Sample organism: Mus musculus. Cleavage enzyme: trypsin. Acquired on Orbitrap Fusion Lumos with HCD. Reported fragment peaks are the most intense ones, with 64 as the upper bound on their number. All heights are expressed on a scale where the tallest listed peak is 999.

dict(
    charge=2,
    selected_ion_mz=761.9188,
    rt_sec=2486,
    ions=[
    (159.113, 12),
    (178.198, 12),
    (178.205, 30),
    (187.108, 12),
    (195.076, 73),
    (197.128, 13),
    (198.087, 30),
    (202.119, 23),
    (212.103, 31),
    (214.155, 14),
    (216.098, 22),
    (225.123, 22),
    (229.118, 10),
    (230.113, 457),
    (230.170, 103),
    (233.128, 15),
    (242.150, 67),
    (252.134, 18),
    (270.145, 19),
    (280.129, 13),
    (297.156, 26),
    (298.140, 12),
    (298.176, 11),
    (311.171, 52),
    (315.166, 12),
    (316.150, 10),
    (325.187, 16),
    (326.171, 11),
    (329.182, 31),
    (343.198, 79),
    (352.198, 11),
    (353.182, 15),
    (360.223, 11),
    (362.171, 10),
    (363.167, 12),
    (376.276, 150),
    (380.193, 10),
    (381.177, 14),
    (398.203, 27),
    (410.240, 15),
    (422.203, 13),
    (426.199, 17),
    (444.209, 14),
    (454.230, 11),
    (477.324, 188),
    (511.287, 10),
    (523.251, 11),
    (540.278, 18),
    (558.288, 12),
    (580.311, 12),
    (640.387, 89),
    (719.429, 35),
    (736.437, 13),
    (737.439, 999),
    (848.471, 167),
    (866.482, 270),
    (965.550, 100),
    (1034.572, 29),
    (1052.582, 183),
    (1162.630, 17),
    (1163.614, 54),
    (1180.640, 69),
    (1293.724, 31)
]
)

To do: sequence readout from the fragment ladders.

The precursor appears at m/z 761.9188 with charge 2+; its neutral mass is 1521.823 Da.

Starting from water plus a proton (19.018), the y series reads from the C-terminus:
y1 376.276: +357.258 = K(+229.16)
y2 477.324: +101.048 = T
y3 640.387: +163.063 = Y
y4 737.439: +97.052 = P
y5 866.482: +129.043 = E
y6 965.550: +99.068 = V
y7 1052.582: +87.032 = S
y8 1180.640: +128.058 = Q
y9 1293.724: +113.084 = L/I
From the final y ion to the full peptide (MH+): 229.11 = a mass that would fit Q + T

From the N-terminus, the b series, with one proton (1.007) as its origin:
b2 230.113: +229.106 = a mass that would fit Q + T
b3 343.198: +113.085 = L/I
b5 558.288: +215.090 = a mass that would fit N + T, or Q + S

Reading, N- to C-terminus: {229.106}LQSVEPYTK(tmt) (unresolved stretches are given as masses). Any L could be I.

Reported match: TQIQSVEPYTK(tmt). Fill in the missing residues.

229.106: TQ, 229.106 by calculation
Whole peptide: calculated 1521.824 Da, measured 1521.823.

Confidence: confident
Ion assignments: y(4) 737.439, b(2) 230.113, y(5) 866.482, y(2) 477.324, y(7) 1052.582, y(5)-H2O 848.471, y(1) 376.276, tag ion 230.170, y(6) 965.550, y(3) 640.387, b(3) 343.198, y(8) 1180.640, int QI 242.150, y(8)-NH3 1163.614, int IQS-H2O 311.171, y(4)-H2O 719.429, y(9) 1293.724, b(2)-H2O 212.103, int IQS 329.182, int QS-H2O 198.087, y(7)-H2O 1034.572, int QSV-H2O 297.156, a(2) 202.119, int QS 216.098, b(5)-H2O 540.278, y(8)-H2O 1162.630, b(3)-H2O 325.187, int QSVE 444.209, int QI-CO 214.155, b(5) 558.288, int SV-CO 159.113, int QSV 315.166, int SV 187.108, int SVE-H2O 298.140, b(3)-NH3 326.171, b(4)-NH3 454.230, int PYT 362.171, int VE 229.118, int SVE 316.150